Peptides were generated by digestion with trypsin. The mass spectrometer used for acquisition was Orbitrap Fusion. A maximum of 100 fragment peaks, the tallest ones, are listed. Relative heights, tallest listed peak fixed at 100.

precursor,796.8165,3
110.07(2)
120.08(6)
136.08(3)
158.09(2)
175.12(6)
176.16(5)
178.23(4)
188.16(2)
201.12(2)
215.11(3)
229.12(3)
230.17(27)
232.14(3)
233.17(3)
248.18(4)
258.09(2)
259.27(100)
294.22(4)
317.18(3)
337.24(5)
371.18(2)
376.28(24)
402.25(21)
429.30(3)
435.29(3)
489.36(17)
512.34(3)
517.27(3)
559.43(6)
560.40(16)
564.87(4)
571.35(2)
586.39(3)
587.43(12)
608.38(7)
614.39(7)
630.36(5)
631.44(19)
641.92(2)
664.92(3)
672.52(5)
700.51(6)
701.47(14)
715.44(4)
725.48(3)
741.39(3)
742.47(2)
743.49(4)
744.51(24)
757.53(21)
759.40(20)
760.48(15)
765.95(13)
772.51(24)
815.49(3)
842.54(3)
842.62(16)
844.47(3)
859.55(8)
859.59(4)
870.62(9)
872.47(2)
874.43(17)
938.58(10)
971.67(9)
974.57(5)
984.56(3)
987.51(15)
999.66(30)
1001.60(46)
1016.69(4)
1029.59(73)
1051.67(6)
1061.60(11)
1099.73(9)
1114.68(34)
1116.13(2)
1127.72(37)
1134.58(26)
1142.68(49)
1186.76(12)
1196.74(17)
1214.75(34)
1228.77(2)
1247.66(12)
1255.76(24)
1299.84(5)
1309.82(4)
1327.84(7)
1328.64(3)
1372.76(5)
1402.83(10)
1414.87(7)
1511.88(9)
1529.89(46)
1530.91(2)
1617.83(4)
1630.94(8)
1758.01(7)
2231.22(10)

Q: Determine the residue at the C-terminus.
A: That is lysine (K).

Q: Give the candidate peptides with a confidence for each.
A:
1) (tmt)-K(tmt)IGIEQSLSDVEAALK(tmt) (firm, 99%)

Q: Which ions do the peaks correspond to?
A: 376.28 y1, 489.36 y2, 560.40 y3, 631.44 y4, 760.48 y5, 859.55 y6, 974.57 y7, 1061.60 y8, 587.43 b1, 294.22 b1²⁺, 700.51 b2, 757.53 b3, 870.62 b4, 999.66 b5, 1127.72 b6, 1214.75 b7, 1327.84 b8, 1414.87 b9, 1529.89 b10, 1758.01 b12, 742.47 y5-H2O, 1372.76 y11-NH3, 1196.74 b7-H2O, 1309.82 b8-H2O, 1511.88 b10-H2O, 559.43 a1, 672.52 a2, 842.62 a4, 971.67 a5, 1099.73 a6, 1186.76 a7, 1299.84 a8, 230.17 cleaved tag
Probably co-isolated: (tmt)-K(tmt)NAPC(cam)LIFIDEIDAVGR [z=3] - 175.12 y1, 232.14 y2, 402.25 y4, 517.27 y5, 630.36 y6, 701.47 b2, 759.40 y7, 772.51 b3, 874.43 y8, 987.51 y9, 1029.59 b5, 1134.58 y10, 1142.68 b6, 1247.66 y11, 1255.76 b7, 1402.83 b8, 1617.83 y14, 1630.94 b10